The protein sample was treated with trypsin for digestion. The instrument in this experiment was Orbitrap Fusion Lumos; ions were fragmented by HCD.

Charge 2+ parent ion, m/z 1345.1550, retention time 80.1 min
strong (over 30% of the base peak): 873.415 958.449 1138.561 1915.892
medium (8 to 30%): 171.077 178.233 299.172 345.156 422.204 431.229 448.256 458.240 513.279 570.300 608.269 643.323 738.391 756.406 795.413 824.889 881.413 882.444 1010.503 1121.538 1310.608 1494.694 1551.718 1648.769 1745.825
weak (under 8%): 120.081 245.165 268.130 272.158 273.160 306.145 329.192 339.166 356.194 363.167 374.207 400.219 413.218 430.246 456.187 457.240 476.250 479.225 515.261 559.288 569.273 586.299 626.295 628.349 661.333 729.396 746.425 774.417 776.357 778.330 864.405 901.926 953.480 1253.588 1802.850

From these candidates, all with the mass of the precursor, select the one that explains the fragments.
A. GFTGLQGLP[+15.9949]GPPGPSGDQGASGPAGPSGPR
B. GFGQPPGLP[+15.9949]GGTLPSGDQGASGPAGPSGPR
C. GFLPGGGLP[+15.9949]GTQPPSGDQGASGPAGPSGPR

Answer: A

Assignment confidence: probable
Peak labels: 120.081 [Imm-F], 171.077 [internal P[+15.9949]G], 268.130 [internal P[+15.9949]GP], 299.172 [internal GLQ], 306.145 [b3], 329.192 [y3], 339.166 [internal PGPS], 345.156 [b4-H2O], 356.194 [internal GLQG], 363.167 [b4], 400.219 [internal TGLQ], 422.204 [internal P[+15.9949]GPPG], 448.256 [a5], 458.240 [b5-H2O], 476.250 [b5], 513.279 [y5], 570.300 [y6], 586.299 [b6-H2O], 643.323 [b7-H2O], 661.333 [b7], 738.391 [y8], 746.425 [a8], 756.406 [b8-H2O], 774.417 [b8], 776.357 [y18^2], 795.413 [y9], 824.889 [y19^2], 864.405 [y20-H2O^2], 873.415 [y20^2], 882.444 [y10], 901.926 [y21^2], 953.480 [y11], 958.449 [y22^2], 1010.503 [y12], 1121.538 [y13-NH3], 1138.561 [y13], 1253.588 [y14], 1310.608 [y15], 1494.694 [y17], 1648.769 [y19], 1745.825 [y20], 1802.850 [y21], 1915.892 [y22]